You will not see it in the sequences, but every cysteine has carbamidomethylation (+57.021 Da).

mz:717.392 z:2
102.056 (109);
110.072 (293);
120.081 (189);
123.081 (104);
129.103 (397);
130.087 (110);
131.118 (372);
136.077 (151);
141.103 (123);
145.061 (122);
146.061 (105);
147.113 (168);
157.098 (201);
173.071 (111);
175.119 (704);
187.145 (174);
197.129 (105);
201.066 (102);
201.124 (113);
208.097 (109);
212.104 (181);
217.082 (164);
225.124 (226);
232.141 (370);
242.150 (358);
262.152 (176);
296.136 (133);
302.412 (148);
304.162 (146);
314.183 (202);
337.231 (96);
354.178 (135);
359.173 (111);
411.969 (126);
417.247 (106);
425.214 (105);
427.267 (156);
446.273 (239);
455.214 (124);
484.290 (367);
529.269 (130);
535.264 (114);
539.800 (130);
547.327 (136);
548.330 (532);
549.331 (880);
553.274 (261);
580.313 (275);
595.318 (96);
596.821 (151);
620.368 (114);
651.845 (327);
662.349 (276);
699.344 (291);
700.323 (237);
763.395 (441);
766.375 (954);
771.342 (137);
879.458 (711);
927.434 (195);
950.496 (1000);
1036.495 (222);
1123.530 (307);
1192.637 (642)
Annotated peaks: 102.06 is imm(E); 136.08 is imm(Y); 175.12 is y1; 225.12 is b2-NH3; 242.15 is b2; 304.16 is y2; 417.25 is y3; 427.27 is int K(+114.04)AL; 484.29 is b3; 580.31 is y4; 596.82 is y9²⁺; 651.85 is y10-H2O²⁺; 766.38 is y6; 879.46 is y7; 950.50 is y8; 1192.64 is y9
Candidate peptides:
* IQK(+114.04)ALGEYLER (confidence 99%)
Mods: a diglycine remnant of ubiquitin on K3 | Elemental formula: C63H104N18O20 | Monoisotopic mass: 1432.7674 Da | Backbone bonds with an ion: 8 of 10 | Source protein: Cytoplasmic dynein 1 heavy chain 1 (DYNC1H1, Q14204) | Protein's organism: Homo sapiens | Precursor neutral mass: 1432.769 Da | Order taken from the database: I1-Q2, G6-E7

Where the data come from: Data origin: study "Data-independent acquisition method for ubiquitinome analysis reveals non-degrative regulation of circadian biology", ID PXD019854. The sample was prepared from Homo sapiens. Sample conditions: strain: U2OS; material: cells; treatment: MG132 (proteasome inhibitor); dose: 10 µM; time: 4 h; medium: DMEM with 10% fetal bovine serum; extract: diGly (K-ε-GG) antibody enrichment; fraction: pool P1. Digestion enzyme: trypsin. The measurements used Q Exactive as the mass spectrometer and HCD for fragmentation.